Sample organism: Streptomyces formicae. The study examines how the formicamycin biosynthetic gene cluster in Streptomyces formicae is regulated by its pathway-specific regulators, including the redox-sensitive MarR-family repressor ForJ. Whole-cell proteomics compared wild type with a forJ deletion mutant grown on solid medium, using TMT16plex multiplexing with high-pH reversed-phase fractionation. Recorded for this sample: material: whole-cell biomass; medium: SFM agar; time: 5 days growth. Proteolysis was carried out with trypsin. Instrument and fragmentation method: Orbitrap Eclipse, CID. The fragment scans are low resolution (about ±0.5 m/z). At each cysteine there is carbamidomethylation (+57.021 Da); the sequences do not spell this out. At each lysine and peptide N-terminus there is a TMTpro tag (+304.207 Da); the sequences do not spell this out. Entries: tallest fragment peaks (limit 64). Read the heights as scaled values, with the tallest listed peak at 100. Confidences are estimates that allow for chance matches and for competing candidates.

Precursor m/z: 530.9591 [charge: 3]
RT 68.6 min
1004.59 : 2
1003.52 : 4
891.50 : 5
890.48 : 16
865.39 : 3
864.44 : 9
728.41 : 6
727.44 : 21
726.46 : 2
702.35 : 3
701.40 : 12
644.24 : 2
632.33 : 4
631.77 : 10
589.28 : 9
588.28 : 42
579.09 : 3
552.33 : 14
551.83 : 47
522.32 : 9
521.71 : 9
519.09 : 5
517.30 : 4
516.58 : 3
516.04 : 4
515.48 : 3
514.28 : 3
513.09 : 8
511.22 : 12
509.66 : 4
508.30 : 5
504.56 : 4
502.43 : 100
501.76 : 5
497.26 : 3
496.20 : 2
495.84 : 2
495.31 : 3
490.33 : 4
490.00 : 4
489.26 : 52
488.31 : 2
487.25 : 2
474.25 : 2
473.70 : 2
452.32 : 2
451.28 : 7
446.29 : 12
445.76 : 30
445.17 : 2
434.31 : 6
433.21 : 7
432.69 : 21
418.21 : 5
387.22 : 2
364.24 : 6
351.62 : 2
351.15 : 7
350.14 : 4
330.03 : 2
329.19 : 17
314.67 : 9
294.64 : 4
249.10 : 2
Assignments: y3 = 329.19, y4 = 489.26, y5 = 588.28, y5^2 = 294.64, y6 = 701.40, y6^2 = 351.15, y7 = 864.44, y7^2 = 432.69, b3^2 = 314.67, b4 = 727.44, b5 = 890.48, b5^2 = 445.76, b6 = 1003.52, b6^2 = 502.43, b7^2 = 551.83, b8^2 = 631.77, y5 13C = 589.28, y6 13C = 702.35, b4 13C = 728.41, y7 13C = 865.39, b5 13C = 891.50, b6 13C = 1004.59
Best hit: EPPVYIVCPGR
ID confidence: high, 99%
Lower-ranked matches: n/a
Mods: only the fixed ones; Precursor error: -0.4 ppm; Share of listed intensity explained: 70%; Bonds covered: 6 of 10; Protein match: Phenylalanine--tRNA ligase alpha subunit (pheS, A0A291Q3S0); Location: 209-219; Measured neutral mass: 1589.855 Da; Order not shown by the fragments: E1-P3, P9-R11